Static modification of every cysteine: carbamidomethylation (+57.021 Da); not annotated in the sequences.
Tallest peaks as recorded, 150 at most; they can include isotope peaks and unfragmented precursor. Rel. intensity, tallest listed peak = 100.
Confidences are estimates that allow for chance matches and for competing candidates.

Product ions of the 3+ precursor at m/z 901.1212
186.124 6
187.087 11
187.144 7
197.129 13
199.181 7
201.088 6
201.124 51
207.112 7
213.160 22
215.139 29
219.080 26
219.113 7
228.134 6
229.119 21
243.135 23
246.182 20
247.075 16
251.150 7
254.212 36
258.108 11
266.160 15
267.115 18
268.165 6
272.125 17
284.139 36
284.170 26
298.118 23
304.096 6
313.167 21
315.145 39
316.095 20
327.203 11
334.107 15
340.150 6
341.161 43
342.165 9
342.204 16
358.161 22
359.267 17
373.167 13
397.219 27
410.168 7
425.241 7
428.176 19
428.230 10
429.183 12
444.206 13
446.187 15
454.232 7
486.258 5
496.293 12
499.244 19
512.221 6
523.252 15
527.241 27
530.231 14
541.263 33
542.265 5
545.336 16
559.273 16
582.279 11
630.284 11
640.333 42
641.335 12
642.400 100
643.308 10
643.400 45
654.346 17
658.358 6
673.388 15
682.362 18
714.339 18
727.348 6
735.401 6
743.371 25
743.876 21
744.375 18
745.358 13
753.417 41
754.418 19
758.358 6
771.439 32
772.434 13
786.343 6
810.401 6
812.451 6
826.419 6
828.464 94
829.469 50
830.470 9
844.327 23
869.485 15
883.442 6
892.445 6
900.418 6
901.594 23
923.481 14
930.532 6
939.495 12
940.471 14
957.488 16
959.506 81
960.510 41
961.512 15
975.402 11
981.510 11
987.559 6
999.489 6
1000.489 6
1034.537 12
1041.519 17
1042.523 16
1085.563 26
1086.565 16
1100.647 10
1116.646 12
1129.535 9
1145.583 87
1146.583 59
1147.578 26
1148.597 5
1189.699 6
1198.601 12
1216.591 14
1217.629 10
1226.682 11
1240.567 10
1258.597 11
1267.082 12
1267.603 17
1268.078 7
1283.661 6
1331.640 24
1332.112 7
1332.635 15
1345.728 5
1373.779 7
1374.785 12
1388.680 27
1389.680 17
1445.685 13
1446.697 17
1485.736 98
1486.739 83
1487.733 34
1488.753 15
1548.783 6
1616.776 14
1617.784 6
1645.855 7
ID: IVSADATIWQMPGWWMGEPWIVK, probability 90%
PTMs: none
Chemical formula: C129H185N29O31S2
Theoretical neutral mass: 2700.3233 Da
Precursor error: +6.8 ppm
Matched intensity: 52%
Cleavages seen: 15 of 22
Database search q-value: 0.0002
Stretches of unproven order: I1-V2, S3-D5, A6-I8, G17-E18, V22-K23
What each peak is: 213.160 [b2], 246.182 [y2], 258.108 [int(ADA)], 341.161 [int(PGW)], 342.165 [int(PGW) isotope], 359.267 [y3], 428.230 [int(IWQ)], 446.187 [int(WQM)], 486.258 [b5], 496.293 [int(PWIV)], 527.241 [int(PGWW)], 545.336 [y4], 559.273 [int(IWQM)], 640.333 [b7-18], 641.335 [b7-18 isotope], 642.400 [y5], 643.400 [y5 isotope], 743.371 [y12^2], 743.876 [y12^2 isotope], 744.375 [y12^2 2nd isotope], 753.417 [b8-18], 754.418 [b8-18 isotope], 771.439 [b8], 828.464 [y7], 829.469 [y7 isotope], 830.470 [y7 2nd isotope], 939.495 [b9-18], 957.488 [b9], 959.506 [y8], 960.510 [y8 isotope], 961.512 [y8 2nd isotope], 1085.563 [b10], 1086.565 [b10 isotope], 1145.583 [y9], 1146.583 [y9 isotope], 1147.578 [y9 2nd isotope], 1198.601 [b11-18], 1216.591 [b11], 1331.640 [y10], 1332.635 [y10 isotope], 1388.680 [y11], 1389.680 [y11 isotope], 1485.736 [y12], 1486.739 [y12 isotope], 1487.733 [y12 2nd isotope], 1616.776 [y13], 1617.784 [y13 isotope]

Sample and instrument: Conditions of this sample: organism: Helicobacter pylori. Digestion enzyme: trypsin.